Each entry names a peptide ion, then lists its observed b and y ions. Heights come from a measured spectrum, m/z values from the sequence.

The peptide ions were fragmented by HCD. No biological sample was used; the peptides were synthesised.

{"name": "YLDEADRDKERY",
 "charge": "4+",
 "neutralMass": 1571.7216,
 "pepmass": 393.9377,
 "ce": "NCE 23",
 "masses": [277.155,289.487,298.164,351.509,392.182,394.523,432.865,433.728,464.557,467.225,470.560,491.241,526.760,591.281,648.794],
 "heights": [5.0,4.0,2.0,5.0,2.0,7.0,100.0,5.0,6.0,3.0,92.0,9.0,32.0,23.0,32.0],
 "assignment": ["b2","y6 3+","y4 2+","y8 3+","b3","y9 3+","y10 3+","y6 2+","b11 3+","y3","y11 3+","y7 2+","y8 2+","y9 2+","y10 2+"]}

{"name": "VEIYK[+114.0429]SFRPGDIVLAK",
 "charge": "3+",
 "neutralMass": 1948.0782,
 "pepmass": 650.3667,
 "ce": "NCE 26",
 "masses": [147.113,218.150,229.118,331.234,342.202,484.798,543.386,558.332,569.306,601.848,722.917,747.404,760.399,804.449,809.933,812.488,860.991,866.475,925.512,1137.605],
 "heights": [2.0,3.0,39.0,2.0,7.0,2.0,2.0,4.0,6.0,16.0,21.0,3.0,1.0,60.0,2.0,8.0,100.0,1.0,28.0,1.0],
 "assignment": ["y1","y2","b2","y3","b3","y9 2+","y5","y10 2+","b8 2+","y11 2+","y12 2+","b5","b12 2+","y13 2+","b13 2+","y8","y14 2+","b14 2+","y15 2+","b8"]}

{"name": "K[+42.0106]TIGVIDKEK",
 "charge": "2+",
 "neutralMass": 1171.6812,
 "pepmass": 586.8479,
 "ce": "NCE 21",
 "masses": [147.113,272.160,276.155,385.245,404.250,442.266,451.271,519.277,541.334,632.361,654.419,731.430,769.445,788.451,897.540,901.535,1002.583,1026.583],
 "heights": [20.0,62.0,10.0,23.0,38.0,7.0,4.0,15.0,17.0,40.0,12.0,13.0,22.0,78.0,3.0,100.0,16.0,24.0],
 "assignment": ["y1","b2","y2","b3","y3","b4","y8 2+","y4","b5","y5","b6","y6","b7","y7","b8","y8","y9","b9"]}

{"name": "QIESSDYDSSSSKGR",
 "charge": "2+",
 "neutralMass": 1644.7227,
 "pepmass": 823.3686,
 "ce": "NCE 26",
 "masses": [232.140,242.150,371.193,534.299,594.760,621.331,638.276,660.284,702.797,708.363,759.339,938.374,986.454,1101.481,1188.513,1275.545,1404.587],
 "heights": [15.0,46.0,42.0,15.0,12.0,11.0,36.0,29.0,100.0,82.0,14.0,11.0,79.0,43.0,49.0,87.0,96.0],
 "assignment": ["y2","b2","b3","y5","y11 2+","y6","y12 2+","b6","y13 2+","y7","y14 2+","b8","y9","y10","y11","y12","y13"]}

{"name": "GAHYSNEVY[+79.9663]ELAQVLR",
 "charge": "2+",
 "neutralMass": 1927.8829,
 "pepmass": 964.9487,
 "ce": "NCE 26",
 "masses": [175.119,266.125,288.203,387.271,429.188,515.330,516.220,586.367,630.263,699.451,759.306,828.494,832.390,858.374,900.919,936.438,1071.523,1101.404,1170.592,1230.446,1299.634,1343.530,1413.677,1500.709,1542.626,1663.773],
 "heights": [16.0,56.0,12.0,12.0,35.0,13.0,16.0,18.0,10.0,9.0,18.0,7.0,3.0,17.0,100.0,7.0,31.0,4.0,22.0,3.0,3.0,11.0,19.0,50.0,4.0,29.0],
 "assignment": ["y1","b3","y2","y3","b4","y4","b5","y5","b6","y6","b7","y7","y13 2+","b8","y14 2+","y15 2+","y8","b9","y9","b10","y10","b11","y11","y12","b13","y13"]}

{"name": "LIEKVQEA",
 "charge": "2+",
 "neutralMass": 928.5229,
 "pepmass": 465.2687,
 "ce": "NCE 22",
 "masses": [219.098,227.175,347.156,356.218,408.727,420.745,574.320,703.362,711.440,816.446,840.483],
 "heights": [4.0,36.0,2.0,4.0,4.0,15.0,7.0,100.0,10.0,14.0,5.0],
 "assignment": ["y2","b2","y3","b3","y7 2+","b7 2+","y5","y6","b6","y7","b7"]}

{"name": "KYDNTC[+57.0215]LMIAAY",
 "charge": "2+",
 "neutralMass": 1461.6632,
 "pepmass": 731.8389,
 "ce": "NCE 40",
 "masses": [182.081,253.118,407.193,448.203,521.235,622.283,782.314,895.398,1026.438,1139.522],
 "heights": [100.0,29.0,8.0,3.0,4.0,9.0,25.0,58.0,47.0,4.0],
 "assignment": ["y1","y2","b3","b7 2+","b4","b5","b6","b7","b8","b9"]}

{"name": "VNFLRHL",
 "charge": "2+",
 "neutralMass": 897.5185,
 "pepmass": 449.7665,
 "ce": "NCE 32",
 "masses": [132.102,214.119,269.161,269.677,343.211,361.187,384.219,400.232,425.262,538.346,630.372,685.414,767.431,799.457],
 "heights": [11.0,38.0,18.0,1.0,14.0,5.0,3.0,26.0,24.0,49.0,10.0,100.0,7.0,96.0],
 "assignment": ["y1","b2","y2","y4 2+","y5 2+","b3","b6 2+","y6 2+","y3","y4","b5","y5","b6","y6"]}

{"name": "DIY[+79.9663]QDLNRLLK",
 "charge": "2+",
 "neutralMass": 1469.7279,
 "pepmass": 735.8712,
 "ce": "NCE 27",
 "masses": [147.113,229.118,260.197,373.281,472.148,529.382,549.734,600.207,606.276,621.816,643.425,662.818,678.358,715.233,756.509,828.318,871.536,999.595,1098.462,1211.546,1242.624,1324.630],
 "heights": [49.0,22.0,30.0,10.0,36.0,10.0,47.0,12.0,30.0,100.0,14.0,11.0,64.0,25.0,36.0,7.0,34.0,36.0,21.0,32.0,27.0,55.0],
 "assignment": ["y1","b2","y2","y3","b3","y4","b8 2+","b4","b9 2+","y9 2+","y5","b10 2+","y10 2+","b5","y6","b6","y7","y8","b8","b9","y9","b10"]}

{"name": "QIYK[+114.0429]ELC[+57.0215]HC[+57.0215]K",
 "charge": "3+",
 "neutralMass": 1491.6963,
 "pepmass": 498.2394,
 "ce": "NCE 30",
 "masses": [147.113,222.605,242.150,302.620,307.143,359.162,405.213,423.683,444.202,544.752,593.787,604.233,626.284,673.803,682.826,717.317,846.360,1088.498],
 "heights": [11.0,3.0,7.0,13.0,43.0,24.0,2.0,13.0,41.0,39.0,2.0,73.0,100.0,13.0,10.0,34.0,33.0,3.0],
 "assignment": ["y1","y3 2+","b2","y4 2+","y2","y5 2+","b3","y6 2+","y3","y7 2+","b8 2+","y4","y8 2+","b9 2+","y9 2+","y5","y6","y7"]}

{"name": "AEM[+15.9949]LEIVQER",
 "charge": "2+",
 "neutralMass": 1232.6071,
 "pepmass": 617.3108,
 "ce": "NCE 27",
 "masses": [175.119,201.087,304.162,348.122,432.220,461.206,517.271,531.289,581.792,590.249,644.373,703.333,773.415,802.401,886.499,1033.535],
 "heights": [8.0,22.0,13.0,68.0,42.0,18.0,45.0,71.0,4.0,25.0,85.0,11.0,100.0,4.0,76.0,22.0],
 "assignment": ["y1","b2","y2","b3","y3","b4","y8 2+","y4","y9 2+","b5","y5","b6","y6","b7","y7","y8"]}